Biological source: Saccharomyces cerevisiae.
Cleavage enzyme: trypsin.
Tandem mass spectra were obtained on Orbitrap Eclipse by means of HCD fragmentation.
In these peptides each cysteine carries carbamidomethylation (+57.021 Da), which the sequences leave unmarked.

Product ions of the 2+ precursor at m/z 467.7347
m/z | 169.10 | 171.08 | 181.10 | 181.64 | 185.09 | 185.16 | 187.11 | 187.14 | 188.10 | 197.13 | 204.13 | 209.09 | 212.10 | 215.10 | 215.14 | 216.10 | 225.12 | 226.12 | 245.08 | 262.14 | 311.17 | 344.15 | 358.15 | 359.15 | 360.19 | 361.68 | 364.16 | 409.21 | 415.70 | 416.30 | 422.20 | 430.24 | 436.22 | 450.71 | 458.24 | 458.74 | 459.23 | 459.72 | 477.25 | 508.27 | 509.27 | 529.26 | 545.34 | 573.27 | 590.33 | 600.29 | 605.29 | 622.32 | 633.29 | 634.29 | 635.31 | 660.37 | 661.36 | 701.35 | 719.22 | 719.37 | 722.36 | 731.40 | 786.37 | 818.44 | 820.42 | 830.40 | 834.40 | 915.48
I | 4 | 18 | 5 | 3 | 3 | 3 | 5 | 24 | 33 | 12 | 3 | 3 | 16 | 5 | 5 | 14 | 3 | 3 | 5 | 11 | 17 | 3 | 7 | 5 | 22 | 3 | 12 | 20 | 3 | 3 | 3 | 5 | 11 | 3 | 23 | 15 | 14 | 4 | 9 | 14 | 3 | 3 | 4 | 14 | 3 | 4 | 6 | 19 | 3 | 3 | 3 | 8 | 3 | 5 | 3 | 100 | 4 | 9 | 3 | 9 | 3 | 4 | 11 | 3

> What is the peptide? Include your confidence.
1. NTPNVFDK (confidence 0.99)

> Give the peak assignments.
- 188.10: a2
- 212.10: int(PN)
- 216.10: b2
- 262.14: y2
- 311.17: int(PNV)
- 360.19: y6++
- 409.21: y3
- 508.27: y4
- 573.27: int(PNVFD)
- 605.29: y5-NH3
- 622.32: y5
- 701.35: y6-H2O
- 719.37: y6
- 820.42: y7

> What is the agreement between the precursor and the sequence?
Error in ppm: -0.8 (calculated m/z 467.7351).

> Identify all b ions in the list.
b2.

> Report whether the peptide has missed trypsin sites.
No.